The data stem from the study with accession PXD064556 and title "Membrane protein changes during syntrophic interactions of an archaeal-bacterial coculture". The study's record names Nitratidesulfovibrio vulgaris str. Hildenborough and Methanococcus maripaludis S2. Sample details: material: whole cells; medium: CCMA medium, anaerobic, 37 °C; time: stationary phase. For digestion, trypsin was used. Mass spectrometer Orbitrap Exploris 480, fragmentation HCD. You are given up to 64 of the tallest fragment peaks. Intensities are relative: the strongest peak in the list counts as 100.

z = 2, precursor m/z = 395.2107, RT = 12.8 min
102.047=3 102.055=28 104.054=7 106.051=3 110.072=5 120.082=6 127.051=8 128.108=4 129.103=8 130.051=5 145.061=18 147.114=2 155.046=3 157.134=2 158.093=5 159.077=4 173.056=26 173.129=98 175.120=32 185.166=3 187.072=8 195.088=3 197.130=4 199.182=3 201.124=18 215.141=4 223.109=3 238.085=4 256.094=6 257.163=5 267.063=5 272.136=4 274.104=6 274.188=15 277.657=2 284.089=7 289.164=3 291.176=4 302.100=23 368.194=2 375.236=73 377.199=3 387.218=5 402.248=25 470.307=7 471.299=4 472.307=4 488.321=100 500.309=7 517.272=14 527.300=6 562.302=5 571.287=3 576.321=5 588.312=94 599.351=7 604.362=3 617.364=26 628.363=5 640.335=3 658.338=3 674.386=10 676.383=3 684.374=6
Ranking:
#1 DGELTVR [firm, 99%]
Mods: none; Molecular formula: C32H56N10O13; Calculated mass: 788.4028 Da; Precursor mass error: +5.1 ppm; Organism: Nitratidesulfovibrio vulgaris; Precursor neutral mass: 788.407 Da; Stretches of unproven order: none
Ion assignments: y4 = 488.321, internal TV-CO = 173.129, y3 = 375.236, y1 = 175.120, immonium E = 102.055, b2 = 173.056, y5 = 617.364, b3 = 302.100, a2 = 145.061, internal TV = 201.124, y2 = 274.188, y6 = 674.386, internal GE = 187.072, y5-H2O = 599.351, y4-H2O = 470.307, b3-H2O = 284.089, a3 = 274.104, y1-NH3 = 158.093, y2-NH3 = 257.163, internal LT-H2O = 197.130, internal GE-CO = 159.077, internal LT = 215.141, y4-NH3 = 471.299, b2-H2O = 155.046